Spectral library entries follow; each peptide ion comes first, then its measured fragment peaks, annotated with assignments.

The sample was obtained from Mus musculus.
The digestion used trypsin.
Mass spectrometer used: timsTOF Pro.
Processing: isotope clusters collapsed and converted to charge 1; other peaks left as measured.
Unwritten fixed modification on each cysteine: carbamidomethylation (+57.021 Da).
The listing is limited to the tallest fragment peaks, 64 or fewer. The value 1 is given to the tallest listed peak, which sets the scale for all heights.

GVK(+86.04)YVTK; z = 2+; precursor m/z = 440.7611
187.153  0.01
248.158  0.02 y2
291.100  0.01
347.227  0.01 y3
353.220  0.01 b3-H2O
362.717  0.04 y5++
366.697  0.01
371.230  0.08 b3
389.247  0.01
412.754  0.03
417.754  0.02
431.734  0.02
431.757  0.04 precursor-H2O++
451.337  0.03
453.240  0.01
477.271  0.04 int(VK(+86.04)Y)
510.291  0.26 y4
532.764  0.01
567.740  0.01
568.302  0.01
578.323  0.01
579.273  0.01
603.328  0.02
604.325  0.02
605.357  0.01
621.325  0.02
630.352  0.02
633.357  0.12 b5
638.352  0.12
647.379  0.02
675.326  0.02
683.342  0.02
706.417  0.08 y5-H2O
724.423  1.00 y5
734.369  0.01
734.409  0.02 b6
735.414  0.03
748.434  0.03
751.439  0.10
767.411  0.01
862.401  0.03
880.514  0.60 precursor
Conf.: highly likely